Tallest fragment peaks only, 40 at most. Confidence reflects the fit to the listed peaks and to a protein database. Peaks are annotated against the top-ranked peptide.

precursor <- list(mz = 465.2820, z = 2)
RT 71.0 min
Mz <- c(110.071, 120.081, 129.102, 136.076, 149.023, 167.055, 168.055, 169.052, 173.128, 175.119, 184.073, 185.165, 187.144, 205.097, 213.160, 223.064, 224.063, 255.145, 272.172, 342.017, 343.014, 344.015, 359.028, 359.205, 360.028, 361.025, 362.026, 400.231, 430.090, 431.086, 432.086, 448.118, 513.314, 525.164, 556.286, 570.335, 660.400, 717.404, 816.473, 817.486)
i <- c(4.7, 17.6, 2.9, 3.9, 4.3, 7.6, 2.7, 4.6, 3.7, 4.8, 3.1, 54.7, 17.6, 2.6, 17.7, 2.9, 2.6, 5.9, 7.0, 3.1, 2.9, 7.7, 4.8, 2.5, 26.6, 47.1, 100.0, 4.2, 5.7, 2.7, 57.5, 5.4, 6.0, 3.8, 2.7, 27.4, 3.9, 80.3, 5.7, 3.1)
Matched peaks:
175.119 y1
272.172 y2
400.231 y3
513.314 y4
570.335 y5
717.404 y6
359.205 y6^2
816.473 y7
213.160 b2
255.145 y2-17
185.165 a2
205.097 internal FG
120.081 imm. F
Match: LVFGLQPR [99%]
Mods: none
Molecular formula: C44H72N12O10
Bond coverage: 7 of 7

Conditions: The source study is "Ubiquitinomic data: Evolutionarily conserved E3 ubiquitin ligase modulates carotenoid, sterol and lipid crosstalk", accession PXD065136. Organism of origin: Phaffia rhodozyma. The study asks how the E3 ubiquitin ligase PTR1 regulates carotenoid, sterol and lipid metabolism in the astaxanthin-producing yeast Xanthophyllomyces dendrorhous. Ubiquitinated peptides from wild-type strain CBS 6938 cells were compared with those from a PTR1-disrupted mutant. Proteins were digested with trypsin. Instrument and fragmentation method: Q Exactive HF-X, HCD.